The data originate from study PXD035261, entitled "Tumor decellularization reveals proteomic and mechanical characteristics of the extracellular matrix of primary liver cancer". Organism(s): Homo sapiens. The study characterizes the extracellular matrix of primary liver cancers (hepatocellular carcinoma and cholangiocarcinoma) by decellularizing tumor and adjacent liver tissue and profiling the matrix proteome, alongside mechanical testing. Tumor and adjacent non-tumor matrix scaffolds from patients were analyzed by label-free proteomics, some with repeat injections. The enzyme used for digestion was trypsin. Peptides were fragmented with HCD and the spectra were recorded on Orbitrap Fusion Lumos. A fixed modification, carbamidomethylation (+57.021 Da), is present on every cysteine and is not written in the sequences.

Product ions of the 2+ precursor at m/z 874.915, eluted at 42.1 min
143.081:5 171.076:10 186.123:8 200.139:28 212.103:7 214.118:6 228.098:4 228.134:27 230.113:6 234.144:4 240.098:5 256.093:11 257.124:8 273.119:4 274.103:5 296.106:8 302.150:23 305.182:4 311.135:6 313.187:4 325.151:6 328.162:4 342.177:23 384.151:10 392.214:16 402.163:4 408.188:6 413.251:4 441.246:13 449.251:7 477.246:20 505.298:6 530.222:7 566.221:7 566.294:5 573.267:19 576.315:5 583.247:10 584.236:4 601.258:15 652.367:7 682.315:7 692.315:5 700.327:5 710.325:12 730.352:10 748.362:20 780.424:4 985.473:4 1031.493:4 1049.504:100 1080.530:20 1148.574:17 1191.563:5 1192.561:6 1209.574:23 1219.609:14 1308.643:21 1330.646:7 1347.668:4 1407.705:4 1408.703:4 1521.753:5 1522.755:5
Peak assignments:
302.15 y2
573.27 y5
710.33 y6
1049.50 y9
1148.57 y10
1219.61 y11
1347.67 y12
274.10 b3
402.16 b4
530.22 b5
601.26 b6
700.33 b7
692.32 y6-H2O
1031.49 y9-H2O
1330.65 y12-NH3
256.09 b3-H2O
384.15 b4-H2O
583.25 b6-H2O
584.24 b6-NH3
682.32 b7-H2O
212.10 TQ-H2O internal
230.11 TQ internal
257.12 QQ internal
328.16 QQA internal
477.25 PLEH internal
Leading candidate: DGTQQAVPLEHPSSPW
How sure: 99%
Elemental formula: C77H113N21O26; Monoisotopic mass: 1747.8166 Da; Bonds covered: 8 of 15; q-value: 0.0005; Source protein: Latent-transforming growth factor beta-binding protein 2 (LTBP2, Q14767); Position in protein: 325-340; Protein's organism: Homo sapiens; Neutral mass: 1747.815 Da; Residues the ladder does not order: D1-T3, P8-E10, P12-S14, P15-W16